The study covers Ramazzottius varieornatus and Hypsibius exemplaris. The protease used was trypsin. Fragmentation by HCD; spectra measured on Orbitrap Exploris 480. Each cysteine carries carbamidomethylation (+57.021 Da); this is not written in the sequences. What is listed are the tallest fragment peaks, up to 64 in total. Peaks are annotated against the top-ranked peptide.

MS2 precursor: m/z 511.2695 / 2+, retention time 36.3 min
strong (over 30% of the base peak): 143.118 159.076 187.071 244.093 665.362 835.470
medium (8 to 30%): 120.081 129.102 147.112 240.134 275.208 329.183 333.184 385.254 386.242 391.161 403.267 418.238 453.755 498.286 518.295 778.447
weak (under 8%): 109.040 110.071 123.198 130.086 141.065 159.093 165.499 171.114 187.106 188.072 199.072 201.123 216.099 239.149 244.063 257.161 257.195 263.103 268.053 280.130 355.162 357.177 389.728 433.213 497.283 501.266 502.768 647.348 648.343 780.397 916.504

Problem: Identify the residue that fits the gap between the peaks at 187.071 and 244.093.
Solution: A residue mass of 57.021, that of glycine (G), matches the observed gap of 57.022.

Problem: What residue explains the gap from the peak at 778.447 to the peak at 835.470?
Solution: That is a gap of 57.023, so it matches glycine (G) (residue mass 57.021).

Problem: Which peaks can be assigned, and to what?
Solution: y1 147.11, y2 275.21, y3 403.27, y4 518.30, y5 665.36, y5^2+ 333.18, y6 778.45, y6^2+ 389.73, y7 835.47, y7^2+ 418.24, y8^2+ 453.76, b2 187.07, b3 244.09, b4 357.18, y1-H2O 129.10, y1-NH3 130.09, y2-H2O 257.20, y3-H2O 385.25, y3-NH3 386.24, y4-NH3 501.27, y5-H2O 647.35, a2 159.08, a3 216.10, a4 329.18, internal GI-CO 143.12, internal GI 171.11, internal QK 257.16, internal FD 263.10, internal FDQ 391.16, imm(F) 120.08

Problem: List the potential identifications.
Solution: DAGIFDQKK
P(correct): 99%

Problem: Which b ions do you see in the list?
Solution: b2, b3 and b4.